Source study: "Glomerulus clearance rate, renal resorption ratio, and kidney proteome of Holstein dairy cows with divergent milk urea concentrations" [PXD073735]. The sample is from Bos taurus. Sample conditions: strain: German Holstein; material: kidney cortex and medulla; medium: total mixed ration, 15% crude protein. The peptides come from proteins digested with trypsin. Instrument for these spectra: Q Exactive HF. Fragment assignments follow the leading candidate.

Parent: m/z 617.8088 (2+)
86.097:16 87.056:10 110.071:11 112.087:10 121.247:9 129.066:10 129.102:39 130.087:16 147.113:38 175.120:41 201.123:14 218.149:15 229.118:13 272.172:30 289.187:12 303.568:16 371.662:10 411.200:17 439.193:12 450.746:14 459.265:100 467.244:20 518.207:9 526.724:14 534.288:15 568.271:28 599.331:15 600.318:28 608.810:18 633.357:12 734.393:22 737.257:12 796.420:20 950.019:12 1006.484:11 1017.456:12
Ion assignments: 147.113 is y1, 218.149 is y2, 289.187 is y3, 534.288 is y6, 633.357 is y7, 796.420 is y8, 467.244 is y9²⁺, 568.271 is y11²⁺, 439.193 is b4, 1017.456 is b10, 129.102 is y1-H2O, 130.087 is y1-NH3, 201.123 is y2-NH3, 411.200 is a4, 608.810 is parent-H2O²⁺, 110.071 is H immonium
Top candidate: VSDHYVSSAAAK
Probability correct: 0.99
Alternatives: none
Modifications: none; Molecular formula: C53H83N15O19; Monoisotopic mass: 1233.5990 Da; Mass error: +3.3 ppm; Cleavages seen: 8 of 11; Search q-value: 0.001; Taxon: Bos taurus; Stretches of unproven order: S2-D3, S7-A9